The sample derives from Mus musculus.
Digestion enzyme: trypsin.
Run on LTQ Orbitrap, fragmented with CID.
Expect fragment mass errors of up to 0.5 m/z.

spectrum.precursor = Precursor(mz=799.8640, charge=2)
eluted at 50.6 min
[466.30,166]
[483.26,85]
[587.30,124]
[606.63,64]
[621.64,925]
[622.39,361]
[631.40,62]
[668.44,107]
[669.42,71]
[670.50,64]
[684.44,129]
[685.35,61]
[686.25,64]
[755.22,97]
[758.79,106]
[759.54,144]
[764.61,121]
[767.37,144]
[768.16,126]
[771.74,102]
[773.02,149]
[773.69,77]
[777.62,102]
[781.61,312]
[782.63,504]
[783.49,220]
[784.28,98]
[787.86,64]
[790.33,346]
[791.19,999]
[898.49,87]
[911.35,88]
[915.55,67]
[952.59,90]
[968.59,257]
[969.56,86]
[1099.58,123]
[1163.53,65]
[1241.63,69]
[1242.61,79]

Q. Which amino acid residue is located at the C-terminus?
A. That is arginine (R).

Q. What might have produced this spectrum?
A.
  QEELMGQVNTFM(+15.99)R: 0.90

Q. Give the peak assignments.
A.
684.44 y5
783.49 y6
968.59 y8
1099.58 y9
631.40 b5
915.55 b8
483.26 b4-NH3
898.49 b8-NH3
791.19 prec-H2O++
685.35 y5 13C
969.56 y8 13C

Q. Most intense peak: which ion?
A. The annotation at m/z 791.19 is prec-H2O++, which stands for the whole peptide after loss of water.

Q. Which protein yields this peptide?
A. Deoxyguanosine kinase, mitochondrial (Dguok, Q9QX60), residues 263 to 275.

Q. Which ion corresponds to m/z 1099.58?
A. The ion y9 gives the peak at m/z 1099.58; it corresponds to the last 9 residues (MGQVNTFMR), charge 1+.